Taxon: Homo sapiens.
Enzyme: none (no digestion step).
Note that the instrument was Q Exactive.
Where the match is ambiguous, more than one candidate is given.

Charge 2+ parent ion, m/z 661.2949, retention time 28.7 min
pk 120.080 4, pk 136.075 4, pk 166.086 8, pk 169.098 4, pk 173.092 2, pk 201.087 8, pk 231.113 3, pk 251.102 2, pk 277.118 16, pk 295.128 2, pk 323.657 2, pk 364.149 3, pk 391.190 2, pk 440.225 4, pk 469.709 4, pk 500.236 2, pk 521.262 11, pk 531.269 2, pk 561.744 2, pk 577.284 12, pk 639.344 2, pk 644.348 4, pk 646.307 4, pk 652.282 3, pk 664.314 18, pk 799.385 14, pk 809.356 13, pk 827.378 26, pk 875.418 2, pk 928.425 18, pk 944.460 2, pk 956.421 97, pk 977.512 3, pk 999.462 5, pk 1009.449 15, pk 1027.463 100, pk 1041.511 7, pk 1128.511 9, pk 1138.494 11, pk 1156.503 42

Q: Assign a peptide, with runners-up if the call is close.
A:
* APRDHSYEAEF 99%

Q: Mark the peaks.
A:
ion	m/z
immonium F	120.080
immonium Y	136.075
y1	166.086
b2	169.098
internal-EA-CO	173.092
internal-EA	201.087
internal-SY	251.102
y2-H2O	277.118
y2	295.128
b6-H2O++	323.657
internal-YEA	364.149
b4	440.225
b8-H2O++	469.709
b5	577.284
b6-H2O	646.307
precursor-H2O++	652.282
b6	664.314
a7	799.385
b7	827.378
a8	928.425
b8	956.421
a9	999.462
b9-H2O	1009.449
b9	1027.463
a10	1128.511
b10-H2O	1138.494
b10	1156.503

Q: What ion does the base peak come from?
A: The peak at m/z 1027.463 is assigned to b9, which represents the first 9 residues (APRDHSYEA), charge 1+.

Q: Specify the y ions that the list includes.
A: y1 and y2.

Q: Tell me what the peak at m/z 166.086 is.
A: The identity of the m/z 166.086 peak is y1: the last residue (F), charge 1+.

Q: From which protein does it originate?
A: T-box transcription factor TBX21 (TBX21, Q9UL17), residues 389 to 399.